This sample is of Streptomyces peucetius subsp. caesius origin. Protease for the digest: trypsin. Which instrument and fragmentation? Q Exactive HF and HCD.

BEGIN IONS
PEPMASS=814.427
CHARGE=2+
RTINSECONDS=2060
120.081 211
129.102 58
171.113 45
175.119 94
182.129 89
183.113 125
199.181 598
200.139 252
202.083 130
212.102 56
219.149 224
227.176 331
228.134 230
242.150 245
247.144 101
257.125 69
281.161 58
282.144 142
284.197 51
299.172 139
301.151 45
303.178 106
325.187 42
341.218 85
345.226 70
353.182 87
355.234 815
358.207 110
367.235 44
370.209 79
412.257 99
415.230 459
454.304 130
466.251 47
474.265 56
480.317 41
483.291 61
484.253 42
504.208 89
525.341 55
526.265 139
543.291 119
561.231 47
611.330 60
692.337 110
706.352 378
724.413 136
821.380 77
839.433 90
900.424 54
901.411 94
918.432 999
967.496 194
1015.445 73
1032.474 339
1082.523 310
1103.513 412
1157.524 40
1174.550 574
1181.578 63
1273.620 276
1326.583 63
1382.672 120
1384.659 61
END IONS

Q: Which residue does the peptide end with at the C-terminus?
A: Residue: lysine (K).

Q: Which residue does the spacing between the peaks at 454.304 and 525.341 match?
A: The separation is 71.037, consistent with alanine (A) at residue mass 71.037.

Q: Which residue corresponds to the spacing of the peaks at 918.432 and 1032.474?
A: The residue mass of asparagine (N) is 114.043, which matches the gap of 114.042.

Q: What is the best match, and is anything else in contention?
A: LIQVAANPDYQGPNK
Match confidence: 0.99

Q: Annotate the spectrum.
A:
129.102 → y1-H2O
171.113 → VA internal
199.181 → a2
200.139 → QV-CO internal
212.102 → NP internal
227.176 → b2
228.134 → QV internal
242.150 → IQ internal
257.125 → AAN internal
299.172 → QVA internal
341.218 → IQV internal
355.234 → b3
358.207 → y3
370.209 → QVAA internal
412.257 → IQVA internal
415.230 → y4
454.304 → b4
504.208 → PDYQ internal
525.341 → b5
526.265 → y5-NH3
543.291 → y5
561.231 → PDYQG internal
692.337 → y13-H2O++
706.352 → y6
821.380 → y7
900.424 → y8-H2O
901.411 → y8-NH3
918.432 → y8
1015.445 → y9-NH3
1032.474 → y9
1103.513 → y10
1157.524 → y11-NH3
1174.550 → y11
1273.620 → y12
1384.659 → y13-NH3
Apparently also in the isolation window: FVSNVDGADLHEAVR/2 at m/z 814.91, with y1 175.119, b2 247.144, y3 345.226, y4 474.265, y5 611.330, y6 724.413, y7 839.433, y9 967.496, y10 1082.523, y13 1382.672